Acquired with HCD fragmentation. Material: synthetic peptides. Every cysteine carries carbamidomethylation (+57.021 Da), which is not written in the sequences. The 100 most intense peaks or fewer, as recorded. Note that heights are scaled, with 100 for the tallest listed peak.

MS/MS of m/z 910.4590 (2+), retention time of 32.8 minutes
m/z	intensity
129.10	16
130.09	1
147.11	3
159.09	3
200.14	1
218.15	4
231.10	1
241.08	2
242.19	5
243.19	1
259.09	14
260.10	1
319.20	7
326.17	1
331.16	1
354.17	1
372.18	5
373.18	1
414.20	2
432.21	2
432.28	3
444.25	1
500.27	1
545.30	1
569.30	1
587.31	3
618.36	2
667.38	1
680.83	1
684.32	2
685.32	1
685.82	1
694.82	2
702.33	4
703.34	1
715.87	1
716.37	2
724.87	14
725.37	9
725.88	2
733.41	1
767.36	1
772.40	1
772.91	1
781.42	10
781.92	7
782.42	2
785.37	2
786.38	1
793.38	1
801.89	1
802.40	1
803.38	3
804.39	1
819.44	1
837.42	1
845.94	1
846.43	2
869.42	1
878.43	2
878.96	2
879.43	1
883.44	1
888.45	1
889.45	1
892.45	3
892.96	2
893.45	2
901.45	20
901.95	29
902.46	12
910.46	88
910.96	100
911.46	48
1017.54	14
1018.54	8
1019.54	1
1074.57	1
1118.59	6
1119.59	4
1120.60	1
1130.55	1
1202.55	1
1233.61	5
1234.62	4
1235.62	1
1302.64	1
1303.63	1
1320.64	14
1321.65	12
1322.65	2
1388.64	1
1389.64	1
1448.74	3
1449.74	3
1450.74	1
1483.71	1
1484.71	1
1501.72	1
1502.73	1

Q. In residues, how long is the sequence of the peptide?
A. 16 residues.

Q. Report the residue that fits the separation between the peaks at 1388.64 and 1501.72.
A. They sit 113.08 apart, and that matches leucine or isoleucine (L/I) (residue mass 113.08).

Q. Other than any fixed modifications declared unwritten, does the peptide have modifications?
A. Modifications to report: none.

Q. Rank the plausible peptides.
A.
  EEIKSDTPTSNWLTAK (almost certain, 99%)

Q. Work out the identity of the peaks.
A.
147.11	y1
218.15	y2
319.20	y3
432.28	y4
618.36	y5
819.44	y7
1017.54	y9
1118.59	y10
1233.61	y11
1320.64	y12
1448.74	y13
724.87	y13 2+
781.42	y14 2+
845.94	y15 2+
259.09	b2
372.18	b3
500.27	b4
587.31	b5
702.33	b6
803.38	b7
1202.55	b11
1388.64	b12
694.82	b12 2+
1501.72	b13
801.89	b14 2+
129.10	y1-H2O
130.09	y1-NH3
200.14	y2-H2O
1302.64	y12-H2O
715.87	y13-H2O 2+
837.42	y15-NH3 2+
241.08	b2-H2O
354.17	b3-H2O
569.30	b5-H2O
684.32	b6-H2O
785.37	b7-H2O
1483.71	b13-H2O
793.38	b14-NH3 2+
231.10	a2
901.45	parent-H2O 2+
910.46	parent 2+
242.19	int(IK)
331.16	int(KSD)
432.21	int(KSDT)
444.25	int(IKSD)
159.09	imm(W)
243.19	int(IK) iso1
260.10	b2 iso1
373.18	b3 iso1
685.32	b6-H2O iso1
703.34	b6 iso1
716.37	y13-H2O 2+ iso1
725.37	y13 2+ iso1
725.88	y13 2+ iso2
781.92	y14 2+ iso1
782.42	y14 2+ iso2
786.38	b7-H2O iso1
804.39	b7 iso1
901.95	parent-H2O 2+ iso1
902.46	parent-H2O 2+ iso2
910.96	parent 2+ iso1
911.46	parent 2+ iso2
1018.54	y9 iso1
1019.54	y9 iso2
1119.59	y10 iso1
1120.60	y10 iso2
1234.62	y11 iso1
1235.62	y11 iso2
1303.63	y12-H2O iso1
1321.65	y12 iso1
1322.65	y12 iso2
1389.64	b12 iso1
1449.74	y13 iso1
1450.74	y13 iso2
1484.71	b13-H2O iso1
1502.73	b13 iso1

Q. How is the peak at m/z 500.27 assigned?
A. The peak at m/z 500.27 is b4: the first 4 residues (EEIK), charge 1+.

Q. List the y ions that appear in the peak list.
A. y1, y2, y3, y4, y5, y7, y9, y10, y11, y12, y13, y14 and y15.

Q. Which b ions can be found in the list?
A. b2, b3, b4, b5, b6, b7, b11, b12, b13 and b14.

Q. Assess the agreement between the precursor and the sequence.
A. The error is +1.9 ppm relative to the theoretical m/z of 910.4573.